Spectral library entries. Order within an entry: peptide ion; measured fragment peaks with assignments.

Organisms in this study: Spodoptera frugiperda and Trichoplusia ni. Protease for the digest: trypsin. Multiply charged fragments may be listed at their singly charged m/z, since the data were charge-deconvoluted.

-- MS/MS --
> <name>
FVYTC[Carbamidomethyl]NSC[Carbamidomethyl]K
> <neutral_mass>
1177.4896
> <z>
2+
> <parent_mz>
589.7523
peak & m/z & relative abundance & assignment \\
1 & 110.07 & 0.10 &  \\
2 & 120.08 & 1.00 & Imm-F \\
3 & 129.10 & 0.12 & y1-H2O \\
4 & 130.09 & 0.05 & y1-NH3 \\
5 & 131.12 & 0.03 &  \\
6 & 133.04 & 0.08 & Imm-C(cam) \\
7 & 136.08 & 0.36 & Imm-Y \\
8 & 147.11 & 0.09 & y1 \\
9 & 173.09 & 0.02 &  \\
10 & 175.12 & 0.10 &  \\
11 & 183.15 & 0.03 &  \\
12 & 186.12 & 0.01 &  \\
13 & 192.10 & 0.04 &  \\
14 & 202.08 & 0.02 & int(NS) \\
15 & 204.08 & 0.02 &  \\
16 & 215.14 & 0.04 &  \\
17 & 219.15 & 0.79 & a2 \\
18 & 225.12 & 0.02 &  \\
19 & 235.14 & 0.02 &  \\
20 & 237.12 & 0.06 & int(YT-CO) \\
21 & 242.15 & 0.02 &  \\
22 & 243.13 & 0.02 &  \\
23 & 244.17 & 0.03 &  \\
24 & 247.14 & 0.16 & b2 \\
25 & 248.07 & 0.02 & int(SC[Carbamidomethyl]) \\
26 & 248.14 & 0.02 &  \\
27 & 249.16 & 0.06 &  \\
28 & 251.15 & 0.03 &  \\
29 & 262.09 & 0.03 & int(TC[Carbamidomethyl]) \\
30 & 265.12 & 0.04 & int(YT) \\
31 & 274.19 & 0.03 &  \\
32 & 275.08 & 0.04 & int(C[Carbamidomethyl]N) \\
33 & 277.15 & 0.03 &  \\
34 & 307.14 & 0.12 & y2 \\
35 & 335.15 & 0.03 &  \\
36 & 344.10 & 0.02 & int(C[Carbamidomethyl]NS-H2O) \\
37 & 345.21 & 0.03 &  \\
38 & 362.11 & 0.05 & int(C[Carbamidomethyl]NS) \\
39 & 394.18 & 0.12 & y3 \\
40 & 407.14 & 0.03 &  \\
41 & 448.23 & 0.02 &  \\
42 & 463.16 & 0.02 & int(TC[Carbamidomethyl]NS) \\
43 & 470.27 & 0.04 &  \\
44 & 491.19 & 0.04 & y4-NH3 \\
45 & 508.22 & 0.10 & y4 \\
46 & 547.30 & 0.02 &  \\
47 & 572.27 & 0.02 &  \\
48 & 626.22 & 0.02 &  \\
49 & 630.28 & 0.02 &  \\
50 & 651.22 & 0.04 & y5-NH3 \\
51 & 660.33 & 0.02 &  \\
52 & 662.34 & 0.02 &  \\
53 & 668.25 & 0.18 & y5 \\
54 & 731.35 & 0.02 &  \\
55 & 752.27 & 0.02 & y6-NH3 \\
56 & 759.39 & 0.05 &  \\
57 & 769.30 & 0.21 & y6 \\
58 & 779.28 & 0.02 &  \\
59 & 903.45 & 0.02 &  \\
60 & 914.34 & 0.09 & y7-H2O \\
61 & 932.36 & 0.33 & y7 \\
62 & 935.42 & 0.02 &  \\
63 & 1031.43 & 0.02 & y8 \\
64 & 1032.42 & 0.02 &  \\
Match probability: 99%

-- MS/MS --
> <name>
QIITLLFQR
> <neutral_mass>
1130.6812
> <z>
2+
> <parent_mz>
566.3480
peak & m/z & relative abundance & assignment \\
1 & 110.07 & 0.10 &  \\
2 & 116.07 & 0.03 &  \\
3 & 120.08 & 0.36 & Imm-F \\
4 & 129.07 & 0.09 &  \\
5 & 129.10 & 0.12 &  \\
6 & 130.09 & 0.06 &  \\
7 & 136.08 & 0.18 &  \\
8 & 147.11 & 0.10 &  \\
9 & 155.08 & 0.02 &  \\
10 & 156.08 & 0.05 &  \\
11 & 157.13 & 0.06 &  \\
12 & 158.09 & 0.06 & y1-NH3 \\
13 & 159.09 & 0.03 &  \\
14 & 169.13 & 0.05 &  \\
15 & 174.05 & 0.02 &  \\
16 & 175.12 & 0.35 & y1 \\
17 & 183.06 & 0.03 &  \\
18 & 183.11 & 0.02 &  \\
19 & 183.15 & 0.05 &  \\
20 & 185.13 & 0.03 &  \\
21 & 187.14 & 0.09 & int(IT-CO) \\
22 & 191.12 & 0.02 &  \\
23 & 196.14 & 0.37 &  \\
24 & 197.13 & 0.22 & int(IT-H2O) \\
25 & 199.18 & 0.09 & int(II-CO) \\
26 & 201.12 & 0.05 &  \\
27 & 209.16 & 0.07 &  \\
28 & 211.14 & 0.04 &  \\
29 & 214.16 & 0.32 & a2 \\
30 & 215.14 & 0.11 & int(IT) \\
31 & 217.13 & 0.02 &  \\
32 & 224.14 & 0.18 & b2-H2O \\
33 & 225.12 & 0.03 & b2-NH3 \\
34 & 227.12 & 0.04 &  \\
35 & 227.18 & 0.06 & int(II) \\
36 & 238.15 & 0.02 &  \\
37 & 242.15 & 0.08 & b2 \\
38 & 244.17 & 0.04 &  \\
39 & 249.16 & 0.05 &  \\
40 & 286.15 & 0.05 & y2-NH3 \\
41 & 288.20 & 0.04 &  \\
42 & 303.18 & 0.04 & y2 \\
43 & 310.21 & 0.05 & int(IIT-H2O) \\
44 & 312.18 & 0.04 &  \\
45 & 322.25 & 0.10 &  \\
46 & 328.22 & 0.03 & int(IIT) \\
47 & 337.22 & 0.03 & b3-H2O \\
48 & 341.24 & 0.03 &  \\
49 & 391.16 & 0.04 &  \\
50 & 421.25 & 0.07 &  \\
51 & 433.22 & 0.06 & y3-NH3 \\
52 & 435.33 & 0.20 &  \\
53 & 436.18 & 0.04 &  \\
54 & 439.26 & 0.05 & b4-NH3 \\
55 & 450.25 & 0.14 & y3 \\
56 & 453.34 & 0.06 &  \\
57 & 548.42 & 1.00 &  \\
58 & 549.27 & 0.03 &  \\
59 & 557.34 & 0.03 & prec-H2O²⁺ \\
60 & 563.33 & 0.22 & y4 \\
61 & 676.42 & 0.15 & y5 \\
62 & 777.46 & 0.37 & y6 \\
63 & 890.55 & 0.47 & y7 \\
64 & 1003.62 & 0.03 & y8 \\
Match probability: 99%

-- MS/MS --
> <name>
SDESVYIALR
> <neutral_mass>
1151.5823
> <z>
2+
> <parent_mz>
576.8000
peak & m/z & relative abundance & assignment \\
1 & 110.07 & 0.38 &  \\
2 & 115.05 & 0.08 &  \\
3 & 116.07 & 0.12 &  \\
4 & 120.08 & 1.00 &  \\
5 & 129.10 & 0.45 &  \\
6 & 130.09 & 0.20 &  \\
7 & 131.08 & 0.10 &  \\
8 & 136.08 & 0.72 & Imm-Y \\
9 & 147.11 & 0.33 &  \\
10 & 157.06 & 0.23 &  \\
11 & 157.13 & 0.14 &  \\
12 & 158.09 & 0.13 & y1-NH3 \\
13 & 159.09 & 0.50 &  \\
14 & 169.13 & 0.16 &  \\
15 & 171.11 & 0.25 &  \\
16 & 175.07 & 0.21 & a2 \\
17 & 175.12 & 0.75 & y1 \\
18 & 183.11 & 0.11 &  \\
19 & 185.09 & 0.14 &  \\
20 & 185.13 & 0.10 &  \\
21 & 185.16 & 0.13 &  \\
22 & 197.13 & 0.22 &  \\
23 & 199.07 & 0.13 &  \\
24 & 199.11 & 0.20 &  \\
25 & 199.18 & 0.14 &  \\
26 & 201.12 & 0.14 &  \\
27 & 203.07 & 0.40 & b2 \\
28 & 213.09 & 0.27 &  \\
29 & 215.14 & 0.13 &  \\
30 & 217.08 & 0.12 &  \\
31 & 219.11 & 0.11 &  \\
32 & 227.10 & 0.08 &  \\
33 & 229.12 & 0.14 &  \\
34 & 233.17 & 0.10 &  \\
35 & 245.08 & 0.11 &  \\
36 & 249.16 & 0.11 &  \\
37 & 267.12 & 0.13 &  \\
38 & 272.18 & 0.13 &  \\
39 & 288.20 & 0.08 & y2 \\
40 & 294.18 & 0.10 &  \\
41 & 314.13 & 0.13 &  \\
42 & 327.14 & 0.31 &  \\
43 & 330.16 & 0.14 &  \\
44 & 332.11 & 0.08 & b3 \\
45 & 342.13 & 0.17 &  \\
46 & 345.16 & 0.11 &  \\
47 & 359.24 & 0.17 & y3 \\
48 & 401.13 & 0.09 & b4-H2O \\
49 & 472.33 & 0.18 & y4 \\
50 & 489.32 & 0.13 &  \\
51 & 559.36 & 0.09 &  \\
52 & 560.36 & 0.26 &  \\
53 & 635.39 & 0.60 & y5 \\
54 & 707.43 & 0.16 &  \\
55 & 708.43 & 0.24 &  \\
56 & 734.46 & 0.20 & y6 \\
57 & 759.44 & 0.08 &  \\
58 & 821.49 & 0.35 & y7 \\
59 & 836.47 & 0.10 &  \\
60 & 837.47 & 0.26 &  \\
61 & 950.52 & 0.11 & y8 \\
62 & 951.50 & 0.14 &  \\
63 & 952.50 & 0.51 &  \\
64 & 1049.56 & 0.12 &  \\
Match probability: 99%

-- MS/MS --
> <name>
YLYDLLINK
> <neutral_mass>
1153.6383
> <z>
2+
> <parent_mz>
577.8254
peak & m/z & relative abundance & assignment \\
1 & 110.07 & 0.04 &  \\
2 & 119.05 & 0.03 &  \\
3 & 120.08 & 0.11 &  \\
4 & 129.10 & 0.12 & y1-H2O \\
5 & 130.09 & 0.05 & y1-NH3 \\
6 & 136.08 & 1.00 & Imm-Y \\
7 & 147.11 & 0.09 & y1 \\
8 & 166.09 & 0.02 &  \\
9 & 175.12 & 0.02 &  \\
10 & 182.13 & 0.57 &  \\
11 & 183.11 & 0.02 &  \\
12 & 183.15 & 0.07 &  \\
13 & 199.18 & 0.04 & int(LL-CO) \\
14 & 201.12 & 0.02 & int(DL-CO) \\
15 & 204.14 & 0.01 &  \\
16 & 209.09 & 0.02 &  \\
17 & 210.12 & 0.14 &  \\
18 & 211.14 & 0.08 &  \\
19 & 226.12 & 0.04 &  \\
20 & 227.18 & 0.06 & int(LL) \\
21 & 228.13 & 0.02 & int(IN) \\
22 & 229.12 & 0.05 & int(DL) \\
23 & 244.13 & 0.04 & y2-NH3 \\
24 & 249.16 & 0.49 & a2 \\
25 & 260.20 & 0.02 &  \\
26 & 261.16 & 0.19 & y2 \\
27 & 277.15 & 0.09 & b2 \\
28 & 279.10 & 0.07 & int(YD) \\
29 & 324.23 & 0.07 &  \\
30 & 342.20 & 0.09 & int(DLL) \\
31 & 346.18 & 0.02 &  \\
32 & 357.21 & 0.01 & y3-NH3 \\
33 & 364.19 & 0.03 &  \\
34 & 374.24 & 0.11 & y3 \\
35 & 392.18 & 0.26 & int(LYD) \\
36 & 423.26 & 0.02 &  \\
37 & 437.31 & 0.02 &  \\
38 & 443.23 & 0.02 &  \\
39 & 455.29 & 0.02 & int(DLLI) \\
40 & 459.26 & 0.02 &  \\
41 & 460.25 & 0.02 &  \\
42 & 477.27 & 0.06 &  \\
43 & 487.32 & 0.04 & y4 \\
44 & 505.27 & 0.10 & int(LYDL) \\
45 & 510.29 & 0.04 &  \\
46 & 524.34 & 0.01 &  \\
47 & 533.34 & 0.01 &  \\
48 & 556.31 & 0.02 &  \\
49 & 582.41 & 0.01 &  \\
50 & 590.36 & 0.02 &  \\
51 & 600.41 & 0.05 & y5 \\
52 & 618.35 & 0.02 &  \\
53 & 623.38 & 0.03 &  \\
54 & 629.34 & 0.01 &  \\
55 & 669.40 & 0.02 &  \\
56 & 715.44 & 0.06 & y6 \\
57 & 736.46 & 0.03 &  \\
58 & 743.38 & 0.04 &  \\
59 & 849.54 & 0.01 &  \\
60 & 862.46 & 0.06 &  \\
61 & 878.50 & 0.10 & y7 \\
62 & 890.45 & 0.03 &  \\
63 & 946.60 & 0.09 &  \\
64 & 991.57 & 0.01 & y8 \\
Match probability: 99%